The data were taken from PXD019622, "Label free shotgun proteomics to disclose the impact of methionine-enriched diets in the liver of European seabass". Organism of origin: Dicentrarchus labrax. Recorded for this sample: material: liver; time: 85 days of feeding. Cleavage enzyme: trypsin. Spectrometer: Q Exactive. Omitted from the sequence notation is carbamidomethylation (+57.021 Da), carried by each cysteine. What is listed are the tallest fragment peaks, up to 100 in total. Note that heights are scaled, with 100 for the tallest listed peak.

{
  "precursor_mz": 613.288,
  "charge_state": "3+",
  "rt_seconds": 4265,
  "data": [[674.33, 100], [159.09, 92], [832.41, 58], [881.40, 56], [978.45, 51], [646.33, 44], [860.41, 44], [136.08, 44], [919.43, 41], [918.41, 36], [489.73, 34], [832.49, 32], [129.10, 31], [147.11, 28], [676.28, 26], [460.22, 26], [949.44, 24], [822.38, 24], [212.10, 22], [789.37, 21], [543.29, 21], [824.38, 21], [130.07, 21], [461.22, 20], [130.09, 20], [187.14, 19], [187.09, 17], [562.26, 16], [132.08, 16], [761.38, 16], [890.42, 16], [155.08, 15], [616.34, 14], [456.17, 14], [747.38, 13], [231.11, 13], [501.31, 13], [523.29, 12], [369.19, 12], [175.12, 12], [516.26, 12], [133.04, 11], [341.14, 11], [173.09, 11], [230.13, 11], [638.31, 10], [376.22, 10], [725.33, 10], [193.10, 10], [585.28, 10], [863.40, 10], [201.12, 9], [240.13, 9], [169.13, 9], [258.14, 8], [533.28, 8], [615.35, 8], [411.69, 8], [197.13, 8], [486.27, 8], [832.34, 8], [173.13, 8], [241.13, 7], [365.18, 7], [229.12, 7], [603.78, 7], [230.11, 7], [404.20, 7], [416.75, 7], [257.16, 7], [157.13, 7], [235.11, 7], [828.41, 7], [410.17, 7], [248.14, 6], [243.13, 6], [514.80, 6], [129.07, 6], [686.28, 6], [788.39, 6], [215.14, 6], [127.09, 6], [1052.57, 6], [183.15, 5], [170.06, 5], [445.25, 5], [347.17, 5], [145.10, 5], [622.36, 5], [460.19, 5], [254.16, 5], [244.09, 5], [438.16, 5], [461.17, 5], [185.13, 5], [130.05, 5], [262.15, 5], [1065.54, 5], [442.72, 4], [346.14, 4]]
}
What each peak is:
* 129.10 = y1-H2O
* 130.09 = y1-NH3
* 147.11 = y1
* 159.09 = immonium W
* 212.10 = internal PGG
* 241.13 = b2-NH3
* 244.09 = internal GGE
* 257.16 = y2-H2O
* 258.14 = y2-NH3
* 341.14 = internal PGGE
* 376.22 = y3
* 456.17 = internal PGGED
* 486.27 = b4
* 489.73 = y9++
* 523.29 = y4
* 543.29 = b5
* 638.31 = y5
* 646.33 = a6
* 674.33 = b6
* 824.38 = y7
* 832.41 = a7
* 860.41 = b7
* 863.40 = y8-H2O
* 881.40 = y8
* 919.43 = prec++
* 978.45 = y9
Ranked matches:
* TRVEGMWPGGEDFTQK	confident
Formula: C80H120N22O26S; Theoretical neutral mass: 1836.8465 Da; Matched intensity: 49%; Source protein: SHC (Src homology 2 domain containing) transforming protein 2 (shc2, A0A8C4DHE1); Species: Dicentrarchus labrax; Observed mass: 1836.842 Da; Order not fixed by the main ion series: T1-E4, G10-E11, T14-Q15
Probable co-eluting peptide: QFSDMDVNLR, 2+, precursor 612.79. Ions: y1 175.12, y4 501.31, y5 616.34, y6 747.38, y8 949.44